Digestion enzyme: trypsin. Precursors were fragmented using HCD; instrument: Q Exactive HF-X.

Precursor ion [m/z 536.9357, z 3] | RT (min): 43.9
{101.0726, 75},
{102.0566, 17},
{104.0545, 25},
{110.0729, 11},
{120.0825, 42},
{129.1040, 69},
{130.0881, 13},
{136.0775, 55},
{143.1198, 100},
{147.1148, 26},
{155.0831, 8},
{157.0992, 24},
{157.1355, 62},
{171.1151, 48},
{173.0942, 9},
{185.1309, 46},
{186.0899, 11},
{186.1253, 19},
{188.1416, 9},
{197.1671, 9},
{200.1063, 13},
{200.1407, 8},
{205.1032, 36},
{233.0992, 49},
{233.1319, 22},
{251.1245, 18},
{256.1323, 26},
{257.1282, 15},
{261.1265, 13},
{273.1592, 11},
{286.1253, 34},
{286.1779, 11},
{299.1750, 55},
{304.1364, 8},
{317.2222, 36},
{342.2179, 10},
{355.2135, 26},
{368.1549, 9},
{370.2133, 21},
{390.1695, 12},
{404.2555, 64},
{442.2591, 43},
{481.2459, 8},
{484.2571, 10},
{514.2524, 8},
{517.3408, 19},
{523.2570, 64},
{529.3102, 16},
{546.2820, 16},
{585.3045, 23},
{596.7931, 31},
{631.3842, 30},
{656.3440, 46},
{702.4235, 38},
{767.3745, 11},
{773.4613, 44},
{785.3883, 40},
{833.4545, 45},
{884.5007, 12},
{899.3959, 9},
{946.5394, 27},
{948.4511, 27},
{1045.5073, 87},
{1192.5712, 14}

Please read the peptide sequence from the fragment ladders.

Precursor m/z 536.9357, charge 3+, neutral mass 1607.785 Da.

y series, reading in from the C-terminus, initial value water plus a proton (19.018):
y1 147.1148: +128.0970 = K
y3 355.2135: +208.0987 = a gap that may be A + H (this step gives no order)
y4 484.2571: +129.0436 = E
y5 585.3045: +101.0474 = T
y6 656.3440: +71.0395 = A
y7 785.3883: +129.0443 = E
y8 948.4511: +163.0628 = Y
y9 1045.5073: +97.0562 = P
y10 1192.5712: +147.0639 = F
What is left from the last y ion to MH+: 416.22 = a gap (residues unknown)

b ions read from the N-terminal end; the starting point is a proton (1.007):
b2 185.1309: +184.1236 = a gap that may be A + L/I (this step gives no order)
b3 286.1779: +101.0470 = T

Between the cleavages of b 286.1779 and y 1192.5712, by the precursor mass: 131.05 = M

From these steps alone: [184.1236]TMFPYEATE[208.0987]K.

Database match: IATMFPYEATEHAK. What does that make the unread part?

Gap 184.1236 -> IA (184.121)
Gap 208.0987 -> HA (208.096)
Peptide mass: 1607.765 Da (calculated).

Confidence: 0.99
What each peak is: y9+ = 1045.5073, y1-H2O+ = 129.1040, y9++ = 523.2570, a2+ = 157.1355, immonium Y = 136.0775, y6+ = 656.3440, b2+ = 185.1309, immonium F = 120.0825, y7+ = 785.3883, int. ATM-H2O = 286.1253, y10++ = 596.7931, y8+ = 948.4511, y1+ = 147.1148, y3+ = 355.2135, immonium M = 104.0545, y5+ = 585.3045, immonium E = 102.0566, b5-H2O+ = 546.2820, y10+ = 1192.5712, y1-NH3+ = 130.0881, int. PYE = 390.1695, immonium H = 110.0729, b3+ = 286.1779, y7-H2O+ = 767.3745, y4+ = 484.2571, y9-H2O++ = 514.2524, int. ATM = 304.1364, y2-H2O+ = 200.1407